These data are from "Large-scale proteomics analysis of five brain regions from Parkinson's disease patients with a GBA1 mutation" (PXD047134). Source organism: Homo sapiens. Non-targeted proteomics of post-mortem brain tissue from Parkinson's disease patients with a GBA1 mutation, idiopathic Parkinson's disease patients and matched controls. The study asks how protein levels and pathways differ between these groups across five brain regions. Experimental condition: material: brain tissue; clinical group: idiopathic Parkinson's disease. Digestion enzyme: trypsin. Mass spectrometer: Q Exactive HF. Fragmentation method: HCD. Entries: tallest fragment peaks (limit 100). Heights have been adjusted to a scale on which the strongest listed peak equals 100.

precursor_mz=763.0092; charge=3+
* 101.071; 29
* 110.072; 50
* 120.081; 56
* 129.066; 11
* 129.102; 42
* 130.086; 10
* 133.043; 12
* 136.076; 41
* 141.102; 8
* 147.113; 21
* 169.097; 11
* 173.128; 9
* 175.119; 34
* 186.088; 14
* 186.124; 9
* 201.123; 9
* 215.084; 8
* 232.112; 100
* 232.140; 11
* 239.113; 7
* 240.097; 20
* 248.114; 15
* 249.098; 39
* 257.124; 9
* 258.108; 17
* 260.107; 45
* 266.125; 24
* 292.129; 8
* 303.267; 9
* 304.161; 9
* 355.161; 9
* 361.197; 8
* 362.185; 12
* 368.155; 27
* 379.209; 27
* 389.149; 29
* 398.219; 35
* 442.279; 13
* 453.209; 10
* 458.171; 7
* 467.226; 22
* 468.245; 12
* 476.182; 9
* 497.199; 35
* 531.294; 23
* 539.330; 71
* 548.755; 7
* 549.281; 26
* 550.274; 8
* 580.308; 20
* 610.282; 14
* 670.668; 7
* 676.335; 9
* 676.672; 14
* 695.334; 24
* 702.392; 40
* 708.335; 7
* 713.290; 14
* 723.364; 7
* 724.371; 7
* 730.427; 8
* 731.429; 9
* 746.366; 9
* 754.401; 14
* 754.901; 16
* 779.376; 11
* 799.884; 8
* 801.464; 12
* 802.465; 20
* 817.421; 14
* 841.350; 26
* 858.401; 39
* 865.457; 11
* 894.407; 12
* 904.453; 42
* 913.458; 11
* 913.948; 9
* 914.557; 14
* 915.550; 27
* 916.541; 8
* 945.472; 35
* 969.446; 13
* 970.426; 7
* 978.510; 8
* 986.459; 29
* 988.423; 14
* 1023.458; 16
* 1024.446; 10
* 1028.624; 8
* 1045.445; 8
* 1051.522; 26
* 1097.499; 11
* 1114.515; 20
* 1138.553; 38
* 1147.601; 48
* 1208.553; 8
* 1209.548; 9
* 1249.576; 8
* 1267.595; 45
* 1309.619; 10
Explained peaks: F immonium = 120.081; H immonium = 110.072; Y immonium = 136.076; y6 = 858.401; y1 = 175.119; Q immonium = 101.071; internal-MEQ = 389.149; y7 = 986.459; b7 = 841.350; y5 = 695.334; y3 = 467.226; y8 = 1114.515; y4 = 580.308; b6 = 713.290; b8 = 988.423; y8-NH3 = 1097.499; b4 = 453.209; a2 = 173.128; b2 = 201.123; y2 = 304.161; b9 = 1045.445; y8-H2O^2 = 548.755
Top candidate: TVHDMEQFGQQQYDIYER
Est. probability: 0.99
Mods: none
Chemical formula: C99H143N27O34S
Precursor mass error: +2.0 ppm
Share of listed intensity explained: 26%
Cleavages seen: 14 of 17
Source protein: Plakophilin-4 (PKP4, Q99569)
Location: 357-374
Taxon: Homo sapiens
Measured neutral mass: 2286.006 Da